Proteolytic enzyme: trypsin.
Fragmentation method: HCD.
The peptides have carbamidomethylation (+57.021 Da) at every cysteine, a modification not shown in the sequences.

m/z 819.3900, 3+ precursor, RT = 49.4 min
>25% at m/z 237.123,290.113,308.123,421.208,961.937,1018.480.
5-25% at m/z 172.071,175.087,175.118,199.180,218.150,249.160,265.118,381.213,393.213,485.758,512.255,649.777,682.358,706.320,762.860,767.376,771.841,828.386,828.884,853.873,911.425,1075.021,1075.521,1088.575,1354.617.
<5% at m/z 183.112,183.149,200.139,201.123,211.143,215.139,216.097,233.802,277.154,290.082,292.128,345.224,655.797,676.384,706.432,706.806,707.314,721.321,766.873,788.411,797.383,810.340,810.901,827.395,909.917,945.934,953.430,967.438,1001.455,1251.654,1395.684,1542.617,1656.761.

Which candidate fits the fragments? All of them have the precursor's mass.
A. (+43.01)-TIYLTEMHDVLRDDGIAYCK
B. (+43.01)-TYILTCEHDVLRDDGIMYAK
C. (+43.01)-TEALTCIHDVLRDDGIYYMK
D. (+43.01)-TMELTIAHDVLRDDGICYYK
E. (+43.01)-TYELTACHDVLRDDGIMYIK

B; (+43.01)-TYILTCEHDVLRDDGIMYAK. A count of matched b and y ions gives 5 for A, 12 for B, 0 for C, 2 for D and 2 for E.

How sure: almost certain, 99%
Explained peaks: 200.139 = y2-H2O, 201.123 = y2-NH3, 215.139 = internal LT, 218.150 = y2, 249.160 = internal YI-CO, 277.154 = internal YI, 290.082 = internal CE, 290.113 = b2-H2O, 308.123 = b2, 381.213 = y3, 393.213 = a3, 421.208 = b3, 512.255 = y4, 682.358 = y6, 766.873 = y13++, 797.383 = y7, 953.430 = y16-NH3++, 961.937 = y16++, 1018.480 = y17++, 1075.021 = y18++, 1075.521 = y18++ iso1, 1395.684 = y12